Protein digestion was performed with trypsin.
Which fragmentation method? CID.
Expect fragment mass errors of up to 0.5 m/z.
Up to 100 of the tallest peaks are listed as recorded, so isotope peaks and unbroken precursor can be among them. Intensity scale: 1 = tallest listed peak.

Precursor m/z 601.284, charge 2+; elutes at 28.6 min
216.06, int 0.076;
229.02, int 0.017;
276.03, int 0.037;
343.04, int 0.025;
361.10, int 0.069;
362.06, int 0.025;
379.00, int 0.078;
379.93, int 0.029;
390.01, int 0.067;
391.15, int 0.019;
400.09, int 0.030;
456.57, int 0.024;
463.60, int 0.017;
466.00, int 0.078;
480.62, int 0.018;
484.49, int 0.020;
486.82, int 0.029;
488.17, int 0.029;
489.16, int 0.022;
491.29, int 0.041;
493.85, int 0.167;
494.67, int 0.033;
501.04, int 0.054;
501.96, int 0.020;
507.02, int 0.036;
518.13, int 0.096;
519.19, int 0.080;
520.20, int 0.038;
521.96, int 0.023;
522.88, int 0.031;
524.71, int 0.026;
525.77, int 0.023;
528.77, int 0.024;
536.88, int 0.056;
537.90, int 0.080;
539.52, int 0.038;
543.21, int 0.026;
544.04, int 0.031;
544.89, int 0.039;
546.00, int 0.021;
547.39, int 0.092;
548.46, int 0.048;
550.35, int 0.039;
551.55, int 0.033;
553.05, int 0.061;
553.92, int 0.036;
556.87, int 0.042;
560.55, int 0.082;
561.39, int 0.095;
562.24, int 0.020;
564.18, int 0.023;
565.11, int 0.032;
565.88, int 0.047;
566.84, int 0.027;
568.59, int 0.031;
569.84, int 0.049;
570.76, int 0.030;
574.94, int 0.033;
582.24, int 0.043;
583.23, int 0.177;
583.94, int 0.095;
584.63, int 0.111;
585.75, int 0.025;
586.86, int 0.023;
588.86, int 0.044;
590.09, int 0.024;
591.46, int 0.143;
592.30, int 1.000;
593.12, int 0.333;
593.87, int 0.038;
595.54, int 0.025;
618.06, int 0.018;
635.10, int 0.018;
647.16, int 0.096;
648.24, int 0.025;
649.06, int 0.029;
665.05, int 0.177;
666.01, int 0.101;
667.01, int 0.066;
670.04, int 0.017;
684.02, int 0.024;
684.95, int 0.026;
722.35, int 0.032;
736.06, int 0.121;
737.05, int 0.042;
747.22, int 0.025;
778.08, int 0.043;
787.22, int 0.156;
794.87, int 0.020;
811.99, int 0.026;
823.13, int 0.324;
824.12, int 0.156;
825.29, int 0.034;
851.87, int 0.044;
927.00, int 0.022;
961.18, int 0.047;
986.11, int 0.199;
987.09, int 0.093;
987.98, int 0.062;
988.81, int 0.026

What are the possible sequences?
1) NTYSAFQNTR (prob. 99%)

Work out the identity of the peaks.
m/z 592.30: p-H2O^2
m/z 823.13: y7
m/z 986.11: y8
m/z 665.05: y5
m/z 493.85: y8^2
m/z 824.12: y7 13C
m/z 736.06: y6
m/z 518.13: y4
m/z 647.16: y5-H2O
m/z 987.09: y8 13C
m/z 379.00: b3
m/z 466.00: b4
m/z 390.01: y3
m/z 536.88: b5
m/z 501.04: y4-NH3
m/z 737.05: y6 13C
m/z 276.03: y2
m/z 648.24: y5-H2O 13C
m/z 684.02: b6
m/z 501.96: y4-NH3 13C
m/z 391.15: y3 13C